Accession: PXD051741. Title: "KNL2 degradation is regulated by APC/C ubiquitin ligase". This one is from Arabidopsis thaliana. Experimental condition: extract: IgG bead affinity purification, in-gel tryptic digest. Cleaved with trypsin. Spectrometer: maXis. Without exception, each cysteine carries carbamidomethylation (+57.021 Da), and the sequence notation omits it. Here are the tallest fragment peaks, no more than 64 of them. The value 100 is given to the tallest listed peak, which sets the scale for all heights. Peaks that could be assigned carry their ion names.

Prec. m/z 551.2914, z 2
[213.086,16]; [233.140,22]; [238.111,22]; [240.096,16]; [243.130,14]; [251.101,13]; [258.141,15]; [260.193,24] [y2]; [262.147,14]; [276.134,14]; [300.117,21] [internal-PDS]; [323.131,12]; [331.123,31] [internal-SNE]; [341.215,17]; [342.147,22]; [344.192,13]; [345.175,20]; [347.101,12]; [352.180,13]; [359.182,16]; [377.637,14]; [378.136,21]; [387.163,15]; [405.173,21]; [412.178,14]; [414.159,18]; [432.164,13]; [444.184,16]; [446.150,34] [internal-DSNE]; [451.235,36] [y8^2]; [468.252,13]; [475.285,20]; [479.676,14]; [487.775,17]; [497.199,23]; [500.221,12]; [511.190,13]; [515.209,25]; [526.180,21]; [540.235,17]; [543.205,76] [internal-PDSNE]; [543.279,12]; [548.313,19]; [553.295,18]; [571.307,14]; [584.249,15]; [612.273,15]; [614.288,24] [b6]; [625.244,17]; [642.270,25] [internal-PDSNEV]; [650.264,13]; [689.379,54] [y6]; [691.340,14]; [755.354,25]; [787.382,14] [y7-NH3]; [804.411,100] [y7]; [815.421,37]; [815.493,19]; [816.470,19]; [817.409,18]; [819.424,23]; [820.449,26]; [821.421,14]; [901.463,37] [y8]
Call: SLPDSNEVLK
Match probability: 0.99
Modified residues: none; Chemical formula: C47H80N12O18; Theoretical neutral mass: 1100.5714 Da; Precursor error: -2.8 ppm; Explained intensity: 35%; Backbone bonds with an ion: 5 of 9; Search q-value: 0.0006; Neutral mass: 1100.568 Da